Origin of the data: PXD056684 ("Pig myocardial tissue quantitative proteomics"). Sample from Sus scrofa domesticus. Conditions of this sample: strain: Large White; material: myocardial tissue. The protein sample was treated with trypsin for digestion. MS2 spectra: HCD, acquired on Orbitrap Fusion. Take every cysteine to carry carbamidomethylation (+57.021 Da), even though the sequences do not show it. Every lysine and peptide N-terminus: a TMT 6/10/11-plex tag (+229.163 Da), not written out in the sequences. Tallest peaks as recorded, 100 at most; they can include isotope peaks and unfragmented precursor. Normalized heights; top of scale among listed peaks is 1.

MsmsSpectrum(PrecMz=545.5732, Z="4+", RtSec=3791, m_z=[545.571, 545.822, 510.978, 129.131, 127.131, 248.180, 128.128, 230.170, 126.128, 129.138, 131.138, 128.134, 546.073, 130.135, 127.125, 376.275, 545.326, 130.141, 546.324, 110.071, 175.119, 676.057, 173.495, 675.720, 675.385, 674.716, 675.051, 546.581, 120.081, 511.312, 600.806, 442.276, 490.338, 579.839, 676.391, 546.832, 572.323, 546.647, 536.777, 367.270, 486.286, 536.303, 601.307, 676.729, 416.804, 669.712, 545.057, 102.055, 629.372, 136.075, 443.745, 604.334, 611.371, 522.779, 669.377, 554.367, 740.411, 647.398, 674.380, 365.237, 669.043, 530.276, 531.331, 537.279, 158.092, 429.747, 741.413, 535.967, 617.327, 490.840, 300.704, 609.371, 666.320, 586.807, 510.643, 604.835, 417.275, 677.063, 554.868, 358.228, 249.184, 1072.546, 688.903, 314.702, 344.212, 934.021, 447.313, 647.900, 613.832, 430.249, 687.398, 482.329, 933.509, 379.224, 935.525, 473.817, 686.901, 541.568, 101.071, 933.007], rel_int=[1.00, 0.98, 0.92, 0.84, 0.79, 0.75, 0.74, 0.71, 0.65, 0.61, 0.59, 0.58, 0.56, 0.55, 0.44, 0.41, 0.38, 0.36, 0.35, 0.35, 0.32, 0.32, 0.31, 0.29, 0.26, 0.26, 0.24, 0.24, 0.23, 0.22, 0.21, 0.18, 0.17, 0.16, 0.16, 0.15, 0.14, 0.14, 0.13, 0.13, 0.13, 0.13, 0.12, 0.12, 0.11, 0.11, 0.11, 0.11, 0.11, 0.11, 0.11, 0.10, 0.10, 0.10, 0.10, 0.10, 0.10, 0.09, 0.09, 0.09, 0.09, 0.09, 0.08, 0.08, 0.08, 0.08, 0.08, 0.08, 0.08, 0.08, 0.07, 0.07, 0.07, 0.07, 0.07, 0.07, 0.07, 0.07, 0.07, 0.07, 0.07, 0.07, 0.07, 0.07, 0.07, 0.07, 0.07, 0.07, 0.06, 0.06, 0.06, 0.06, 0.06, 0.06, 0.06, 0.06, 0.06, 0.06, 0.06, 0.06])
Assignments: 101.071 imm Q, 102.055 imm E, 120.081 imm F, 126.128 reporter, 127.125 reporter, 127.131 reporter, 128.128 reporter, 128.134 reporter, 129.131 reporter, 129.138 reporter, 130.135 reporter, 130.141 reporter, 131.138 reporter, 230.170 tag ion, 314.702 b3++, 367.270 y2++, 376.275 y1+, 379.224 b4++, 416.804 y3++, 443.745 b5++, 482.329 b2-NH3+, 490.338 y4++, 490.840 y4++ isotope, 536.777 b7++, 537.279 b7++ isotope, 545.571 parent++++, 545.822 parent++++ isotope, 546.073 parent++++ 2nd isotope, 546.324 parent++++ 3rd isotope, 554.367 y5++, 554.868 y5++ isotope, 600.806 b8++, 601.307 b8++ isotope, 611.371 b3-NH3+, 647.398 y7++, 647.900 y7++ isotope, 740.411 b4-NH3+, 741.413 b4-NH3+ isotope, 1072.546 b7+
Top candidate: RLEEEGEQFVKK [0.99]
Modified residues: only the fixed ones
Precursor error: +0.9 ppm
Matched intensity: 58%
Neutral mass: 2178.264 Da
Residues the ladder does not order: R1-E3, G6-E7